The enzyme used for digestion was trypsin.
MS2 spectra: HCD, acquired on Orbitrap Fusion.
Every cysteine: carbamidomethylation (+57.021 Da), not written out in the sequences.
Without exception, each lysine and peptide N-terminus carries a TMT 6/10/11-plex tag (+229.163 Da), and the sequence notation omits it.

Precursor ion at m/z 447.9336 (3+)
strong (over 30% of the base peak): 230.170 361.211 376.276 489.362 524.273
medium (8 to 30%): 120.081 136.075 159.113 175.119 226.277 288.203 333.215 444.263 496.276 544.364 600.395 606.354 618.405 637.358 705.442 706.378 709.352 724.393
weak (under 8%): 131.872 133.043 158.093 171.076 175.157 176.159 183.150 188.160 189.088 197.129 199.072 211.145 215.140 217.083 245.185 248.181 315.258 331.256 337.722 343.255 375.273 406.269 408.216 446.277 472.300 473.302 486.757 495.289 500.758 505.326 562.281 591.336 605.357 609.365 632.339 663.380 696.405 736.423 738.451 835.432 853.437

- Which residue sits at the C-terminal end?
  Residue: lysine (K).

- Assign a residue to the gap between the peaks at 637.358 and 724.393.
  The two peaks differ by 87.035; this matches serine (S), residue mass 87.032.

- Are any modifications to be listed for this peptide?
  Negative.

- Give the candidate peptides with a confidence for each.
  1. MYISELK (99%)

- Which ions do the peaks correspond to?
  376.276 y1 | 524.273 b2 | 230.170 tag ion | 361.211 b1 | 489.362 y2 | 706.378 b4-H2O | 136.075 immonium Y | 637.358 b3 | 496.276 a2 | 618.405 y3 | 333.215 a1 | 705.442 y4 | 724.393 b4 | 600.395 y3-H2O | 189.088 SE-CO internal | 217.083 SE internal | 609.365 a3 | 853.437 b5 | 245.185 y2++ | 199.072 SE-H2O internal | 835.432 b5-H2O

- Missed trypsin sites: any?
  None were missed.

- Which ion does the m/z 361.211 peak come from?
  m/z 361.211 represents b1, namely the first residue (M), charge 1+.